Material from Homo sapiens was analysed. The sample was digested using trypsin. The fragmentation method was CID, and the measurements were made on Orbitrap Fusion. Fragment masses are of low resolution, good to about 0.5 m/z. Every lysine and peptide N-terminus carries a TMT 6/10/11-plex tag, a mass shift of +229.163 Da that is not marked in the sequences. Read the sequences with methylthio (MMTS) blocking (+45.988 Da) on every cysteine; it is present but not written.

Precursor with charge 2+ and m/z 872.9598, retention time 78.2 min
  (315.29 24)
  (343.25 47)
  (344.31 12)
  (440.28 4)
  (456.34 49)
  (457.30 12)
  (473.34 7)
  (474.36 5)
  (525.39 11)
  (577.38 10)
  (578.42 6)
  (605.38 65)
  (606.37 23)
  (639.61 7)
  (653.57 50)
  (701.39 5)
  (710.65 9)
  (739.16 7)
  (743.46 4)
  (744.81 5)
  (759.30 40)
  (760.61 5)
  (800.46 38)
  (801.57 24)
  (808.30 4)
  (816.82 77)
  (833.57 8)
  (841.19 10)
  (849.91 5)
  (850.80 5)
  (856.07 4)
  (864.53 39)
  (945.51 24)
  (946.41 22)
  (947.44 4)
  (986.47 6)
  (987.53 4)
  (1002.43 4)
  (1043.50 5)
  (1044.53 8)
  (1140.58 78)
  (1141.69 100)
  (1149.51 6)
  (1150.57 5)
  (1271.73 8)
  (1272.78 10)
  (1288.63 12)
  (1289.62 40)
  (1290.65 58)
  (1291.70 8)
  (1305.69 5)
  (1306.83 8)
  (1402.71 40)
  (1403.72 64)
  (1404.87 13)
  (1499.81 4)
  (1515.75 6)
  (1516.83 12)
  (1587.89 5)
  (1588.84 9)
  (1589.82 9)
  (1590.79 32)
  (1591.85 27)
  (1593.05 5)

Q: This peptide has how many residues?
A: 14 residues.

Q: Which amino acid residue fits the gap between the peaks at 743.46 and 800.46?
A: Subtraction gives 57.00, which matches the residue mass of glycine (G) (57.02).

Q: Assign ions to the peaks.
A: y11 (1140.58) | b3 (605.38) | b10++ (653.57) | b2 (456.34) | y3 or b1 (343.25) | y13 (1402.71) | y12 (1289.62) | b5 (759.30) | y7 (800.46) | y7 isotope (801.57) | a1 (315.29) | b7 (945.51) | b3 isotope (606.37) | b2 isotope (457.30) | b10-NH3 (1288.63) | b12 (1516.83) | a3 (577.38) | y12-H2O (1271.73) | y9 (986.47) | b9 (1149.51) | y10 (1043.50) | b10 (1305.69) | b9 isotope (1150.57) | b12-NH3 (1499.81) | y6 (743.46) | y4 (440.28) | b8 (1002.43) | y9 isotope (987.53)

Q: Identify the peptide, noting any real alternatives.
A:
- ILCPGGEGFRPNPI, 0.99

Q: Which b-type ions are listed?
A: b2, b3, b5, b7, b8, b9, b10 and b12.